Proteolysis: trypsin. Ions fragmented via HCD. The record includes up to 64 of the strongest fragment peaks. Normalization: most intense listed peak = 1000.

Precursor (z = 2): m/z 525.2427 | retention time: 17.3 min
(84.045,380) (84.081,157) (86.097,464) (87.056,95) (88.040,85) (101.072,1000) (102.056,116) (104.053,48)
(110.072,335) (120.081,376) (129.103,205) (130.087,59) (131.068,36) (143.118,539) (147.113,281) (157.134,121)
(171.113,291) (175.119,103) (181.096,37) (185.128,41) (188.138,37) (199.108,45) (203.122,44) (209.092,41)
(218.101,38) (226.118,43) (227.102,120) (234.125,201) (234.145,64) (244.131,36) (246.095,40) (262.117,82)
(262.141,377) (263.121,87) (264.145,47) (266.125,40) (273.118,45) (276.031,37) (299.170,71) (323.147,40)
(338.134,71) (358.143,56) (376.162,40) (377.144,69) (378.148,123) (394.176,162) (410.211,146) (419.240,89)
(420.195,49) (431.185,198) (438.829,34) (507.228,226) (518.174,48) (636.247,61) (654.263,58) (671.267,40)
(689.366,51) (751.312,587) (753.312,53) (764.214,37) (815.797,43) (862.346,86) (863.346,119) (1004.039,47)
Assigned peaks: immonium E-18 84.05, immonium K-17 84.08, immonium L/I 86.10, immonium Q 101.07, immonium E 102.06, immonium M 104.05, y1-18 129.10, y1-17 130.09, a2 143.12, y1 147.11, b2 171.11, y2 234.15, b3 299.17, int. PEM 358.14, y6^2+ 376.16, y3 394.18, y7-18^2+ 431.19, int. PEMC[Carbamidomethyl] 518.17, y5-18 636.25, y5 654.26, y6 751.31, y7-17 862.35
Hits: {"GLQPEMC[Carbamidomethyl]SK": "confident, 99%"}
Modifications: carbamidomethylation on C7 | Molecular formula: C42H72N12O15S2 | Error: +2.6 ppm | Backbone bonds with an ion: 6 of 8 | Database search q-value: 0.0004 | Residues the ladder does not order: G1-L2, E5-M6